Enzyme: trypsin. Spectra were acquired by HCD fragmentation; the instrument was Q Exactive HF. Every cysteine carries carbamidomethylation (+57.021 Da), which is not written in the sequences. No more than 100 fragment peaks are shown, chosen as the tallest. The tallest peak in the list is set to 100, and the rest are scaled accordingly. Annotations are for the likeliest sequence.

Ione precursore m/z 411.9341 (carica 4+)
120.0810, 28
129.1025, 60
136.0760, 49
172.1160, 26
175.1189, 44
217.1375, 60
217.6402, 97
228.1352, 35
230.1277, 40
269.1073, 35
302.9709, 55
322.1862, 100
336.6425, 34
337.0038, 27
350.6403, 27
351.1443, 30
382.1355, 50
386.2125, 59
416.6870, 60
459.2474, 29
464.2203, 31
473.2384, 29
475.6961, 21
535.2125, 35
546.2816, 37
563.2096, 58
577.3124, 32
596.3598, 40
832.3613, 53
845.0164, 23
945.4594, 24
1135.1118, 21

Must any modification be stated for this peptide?
No, there is none to report.

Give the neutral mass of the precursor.
Neutral mass: 1643.707 Da; formula: (m/z − 1.00728) × 4.

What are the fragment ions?
175.1189: y1, 322.1862: y2, 459.2474: y3, 230.1277: y3(2+), 546.2816: y4, 832.3613: y7, 416.6870: y7(2+), 945.4594: y8, 473.2384: y8(2+), 269.1073: b2, 563.2096: b4, 350.6403: b5(2+), 464.2203: y8-18(2+), 382.1355: b3-18, 120.0810: imm F, 136.0760: imm Y

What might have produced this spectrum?
* HMMYHLDGNSHFR - confident, 99%

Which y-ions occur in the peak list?
y1, y2, y3, y4, y7 and y8.

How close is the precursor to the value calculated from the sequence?
The m/z should be 411.9344 in theory, so the error is -0.8 ppm.

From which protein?
Zinc finger protein 644 (ZNF644, Q9H582), residues 428 to 440.